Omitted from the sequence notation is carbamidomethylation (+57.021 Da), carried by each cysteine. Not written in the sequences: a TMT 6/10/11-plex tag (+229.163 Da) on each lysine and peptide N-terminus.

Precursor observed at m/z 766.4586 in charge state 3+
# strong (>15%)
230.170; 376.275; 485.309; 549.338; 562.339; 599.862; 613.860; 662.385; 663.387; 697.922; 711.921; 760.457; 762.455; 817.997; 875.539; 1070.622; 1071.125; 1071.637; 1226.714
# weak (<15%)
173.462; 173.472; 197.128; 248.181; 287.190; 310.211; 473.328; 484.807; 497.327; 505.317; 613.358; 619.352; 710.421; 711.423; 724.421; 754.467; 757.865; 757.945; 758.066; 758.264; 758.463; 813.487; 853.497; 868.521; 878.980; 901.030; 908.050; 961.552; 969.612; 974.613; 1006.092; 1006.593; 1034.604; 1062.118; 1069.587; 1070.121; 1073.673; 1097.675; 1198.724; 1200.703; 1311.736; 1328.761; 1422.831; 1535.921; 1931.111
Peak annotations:
| m/z | ion |
|---|---|
| 376.275 | y1 |
| 505.317 | y2 |
| 562.339 | y3 |
| 663.387 | y4 |
| 762.455 | y5 |
| 875.539 | y6 |
| 974.613 | y7 |
| 1200.703 | y9 |
| 1328.761 | y10 |
| 901.030 | y12^2 |
| 1006.092 | y14^2 |
| 287.190 | b1 |
| 497.327 | b3 |
| 969.612 | b5 |
| 485.309 | b5^2 |
| 1097.675 | b6 |
| 549.338 | b6^2 |
| 1226.714 | b7 |
| 613.860 | b7^2 |
| 662.385 | b8^2 |
| 1422.831 | b9 |
| 711.921 | b9^2 |
| 1535.921 | b10 |
| 817.997 | b11^2 |
| 868.521 | b12^2 |
| 961.552 | b14^2 |
| 1311.736 | y10-NH3 |
| 1198.724 | a7 |
| 760.457 | precursor-H2O^3 |
| 197.128 | internal PV |
| 310.211 | internal PVI |
| 230.170 | intact tag |
| 1006.593 | y14^2+i |
Sequence: GPIKDQEPVIVTGEK
Probability correct: 0.99
PTMs: only the fixed ones; Elemental formula: C95[13C]12H180N21[15N]3O30; Precursor mass error: -3.1 ppm; Matched intensity: 61%; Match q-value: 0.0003; From protein: Modin (CTHT_0021150, G0S8B5); Observed mass: 2296.354 Da; Residues whose order the peaks leave open: P2-I3, K4-D5

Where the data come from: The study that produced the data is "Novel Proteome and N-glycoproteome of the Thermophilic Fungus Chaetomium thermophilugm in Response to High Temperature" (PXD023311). Species of origin: Thermochaetoides thermophila. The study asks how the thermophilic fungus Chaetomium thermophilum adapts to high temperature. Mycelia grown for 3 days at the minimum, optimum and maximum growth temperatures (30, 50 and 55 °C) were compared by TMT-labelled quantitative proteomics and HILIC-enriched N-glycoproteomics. Conditions of this sample: strain: CGMCC 3.17990; material: mycelium; medium: CCM medium; time: 3 days growth; temperature: 30, 50 and 55 °C mixed in one TMT set; fraction: 18. Proteins were digested with trypsin. How were the spectra acquired? On Q Exactive Plus, using HCD.